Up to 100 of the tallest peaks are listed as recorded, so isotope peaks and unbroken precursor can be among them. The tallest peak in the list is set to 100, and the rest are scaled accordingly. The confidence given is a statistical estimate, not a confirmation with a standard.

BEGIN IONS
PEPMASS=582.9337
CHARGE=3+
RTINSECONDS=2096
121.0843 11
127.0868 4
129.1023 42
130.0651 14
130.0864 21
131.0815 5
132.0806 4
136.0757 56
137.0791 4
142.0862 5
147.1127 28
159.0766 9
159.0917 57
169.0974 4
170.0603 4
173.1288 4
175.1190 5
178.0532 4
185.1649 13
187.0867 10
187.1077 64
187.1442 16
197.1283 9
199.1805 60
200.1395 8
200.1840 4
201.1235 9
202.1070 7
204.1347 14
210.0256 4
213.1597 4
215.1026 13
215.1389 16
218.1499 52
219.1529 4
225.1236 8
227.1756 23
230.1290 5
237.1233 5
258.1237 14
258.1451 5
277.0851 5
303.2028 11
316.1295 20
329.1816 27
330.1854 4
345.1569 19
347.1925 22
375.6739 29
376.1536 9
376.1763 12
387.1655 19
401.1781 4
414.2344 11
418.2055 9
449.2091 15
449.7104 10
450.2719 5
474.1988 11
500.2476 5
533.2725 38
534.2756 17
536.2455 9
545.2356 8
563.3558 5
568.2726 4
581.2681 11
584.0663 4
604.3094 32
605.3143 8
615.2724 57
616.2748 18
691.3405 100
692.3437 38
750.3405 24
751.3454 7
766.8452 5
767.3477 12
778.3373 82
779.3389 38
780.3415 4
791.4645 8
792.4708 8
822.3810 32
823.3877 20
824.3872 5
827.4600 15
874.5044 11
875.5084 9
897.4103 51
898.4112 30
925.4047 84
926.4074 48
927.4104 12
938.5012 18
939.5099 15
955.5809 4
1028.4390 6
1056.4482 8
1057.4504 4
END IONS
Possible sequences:
1. DVERDYFMSAWEAK, probability 0.99
Molecular formula: C78H111N19O25S | Bonds covered: 11 of 13 | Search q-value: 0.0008 | Measured neutral mass: 1745.779 Da | Residues the ladder does not order: D1-V2, E3-R4
Assignments:
129.1023: y_1-H2O+
130.0864: y_1-NH3+
131.0815: internal-SA-CO
136.0757: imm Y
137.0791: imm Y M+1
147.1127: y_1+
159.0766: internal-SA
159.0917: imm W
187.1077: a_2+
200.1395: y_2-H2O+
201.1235: y_2-NH3+
215.1026: b_2+
218.1499: y_2+
219.1529: y_2+ M+1
230.1290: internal-AW-CO
258.1237: internal-AW
316.1295: internal-WE
329.1816: y_3-H2O+
330.1854: y_3-H2O+ M+1
345.1569: internal-SAW
347.1925: y_3+
387.1655: internal-AWE
401.1781: internal-ERD
474.1988: internal-SAWE
500.2476: b_4+
533.2725: y_4+
534.2756: y_4+ M+1
604.3094: y_5+
605.3143: y_5+ M+1
615.2724: b_5+
616.2748: b_5+ M+1
691.3405: y_6+
692.3437: y_6+ M+1
750.3405: a_6+
751.3454: a_6+ M+1
766.8452: y_12++
778.3373: b_6+
779.3389: b_6+ M+1
780.3415: b_6+ M+2
822.3810: y_7+
823.3877: y_7+ M+1
824.3872: y_7+ M+2
897.4103: a_7+
898.4112: a_7+ M+1
925.4047: b_7+
926.4074: b_7+ M+1
927.4104: b_7+ M+2
1056.4482: b_8+
1057.4504: b_8+ M+1

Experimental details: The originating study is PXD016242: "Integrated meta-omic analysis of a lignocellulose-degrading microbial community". Experimental condition: organism: SEM1b microbial consortium (Ruminiclostridium thermocellum, Coprothermobacter proteolyticus, Methanothermobacter thermautotrophicus and others); material: cells from culture; medium: spruce cellulose medium; time: 13 h. Cleaved with trypsin. Instrument: Q Exactive; fragmentation: HCD.